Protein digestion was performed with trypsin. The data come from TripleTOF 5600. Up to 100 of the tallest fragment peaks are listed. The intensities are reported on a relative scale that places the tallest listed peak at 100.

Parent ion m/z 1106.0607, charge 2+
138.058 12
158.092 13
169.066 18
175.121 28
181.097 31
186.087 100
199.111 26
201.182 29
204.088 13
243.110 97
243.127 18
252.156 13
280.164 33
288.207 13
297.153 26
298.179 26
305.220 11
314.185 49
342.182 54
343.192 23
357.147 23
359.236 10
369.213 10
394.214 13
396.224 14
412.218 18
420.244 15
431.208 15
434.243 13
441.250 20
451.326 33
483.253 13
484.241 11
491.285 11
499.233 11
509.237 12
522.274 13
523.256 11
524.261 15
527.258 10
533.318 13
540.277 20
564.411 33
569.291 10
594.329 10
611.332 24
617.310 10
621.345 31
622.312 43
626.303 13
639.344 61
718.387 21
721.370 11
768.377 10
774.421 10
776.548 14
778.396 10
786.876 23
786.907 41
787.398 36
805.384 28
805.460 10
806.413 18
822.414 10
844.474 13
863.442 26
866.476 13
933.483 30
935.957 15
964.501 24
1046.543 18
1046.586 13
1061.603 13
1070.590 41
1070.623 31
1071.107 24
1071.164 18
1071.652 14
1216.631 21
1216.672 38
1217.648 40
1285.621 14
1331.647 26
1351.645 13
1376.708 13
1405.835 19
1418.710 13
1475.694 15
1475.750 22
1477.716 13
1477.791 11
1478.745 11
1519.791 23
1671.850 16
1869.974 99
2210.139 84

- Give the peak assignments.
  175.121: y1 +R
288.207: y2 +I
359.236: y3 +A
617.310: y5 +EE
718.387: y6 +T
805.384: y7 +S
933.483: y8 +Q
1046.543: y9 +L
1216.672: y11 +GL
1331.647: y12 +D
1418.710: y13 +S
1475.750: y14 +G
786.907: y15²⁺ +P
1671.850: y16 +V
1869.974: y18 +PT
186.087: b2 +NA
243.110: b3 +G
342.182: b4 +V
540.277: b6 +PT
639.344: b7 +V
787.398: y7-H2O
778.396: y15-NH3²⁺
169.066: b2-NH3
522.274: b6-H2O
523.256: b6-NH3
621.345: b7-H2O
622.312: b7-NH3
863.442: b10-NH3
158.092: a2
314.185: a4
181.097: int. PT-H2O
199.111: int. PT
280.164: int. VPT-H2O
298.179: int. VPT
357.147: int. PGSD
343.192: b4 M+1

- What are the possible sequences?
  * NAGVPTVPGSDGLLQSTEEAIR: very strong

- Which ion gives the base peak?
  The m/z 186.087 peak is b2, meaning the first 2 residues (NA), charge 1+.

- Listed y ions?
  y1, y2, y3, y5, y6, y7, y8, y9, y11, y12, y13, y14, y15, y16 and y18.

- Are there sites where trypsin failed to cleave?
  No missed sites.